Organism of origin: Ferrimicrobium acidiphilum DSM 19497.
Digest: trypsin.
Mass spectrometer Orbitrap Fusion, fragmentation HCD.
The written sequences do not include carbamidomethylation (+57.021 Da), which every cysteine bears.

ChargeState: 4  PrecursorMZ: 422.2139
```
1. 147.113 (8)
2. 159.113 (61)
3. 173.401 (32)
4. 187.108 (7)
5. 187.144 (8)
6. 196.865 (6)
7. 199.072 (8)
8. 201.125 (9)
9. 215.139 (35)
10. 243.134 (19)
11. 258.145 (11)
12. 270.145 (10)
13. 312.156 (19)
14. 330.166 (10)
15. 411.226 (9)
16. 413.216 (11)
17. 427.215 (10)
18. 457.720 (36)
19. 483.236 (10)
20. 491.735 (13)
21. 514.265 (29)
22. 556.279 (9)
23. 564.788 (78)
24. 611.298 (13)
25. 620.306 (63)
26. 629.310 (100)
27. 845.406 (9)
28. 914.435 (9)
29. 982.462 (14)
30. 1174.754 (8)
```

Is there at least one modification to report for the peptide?
None to report.

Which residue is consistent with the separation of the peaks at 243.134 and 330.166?
The residue mass of serine (S) is 87.032, which matches the gap of 87.032.

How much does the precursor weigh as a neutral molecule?
Taking the proton mass 1.00728 off the m/z and then multiplying by 4 gives 1684.826 Da.

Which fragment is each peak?
y1 147.113, y3 413.216, y7 914.435, y7++ 457.720, y8++ 514.265, y9++ 564.788, y10++ 629.310, b2 243.134, b3 330.166, y2-H2O 258.145, y9-NH3++ 556.279, y10-H2O++ 620.306, b3-H2O 312.156, b4-H2O 411.226, a2 215.139, internal SV-CO 159.113, internal SV 187.108, internal IS 201.125

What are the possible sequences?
{"LESVETISREEHEK": "99%"}

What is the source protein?
EcoKI restriction-modification system protein HsdS (FEAC_14230, A0A0D8FWZ5), residues 53 to 66.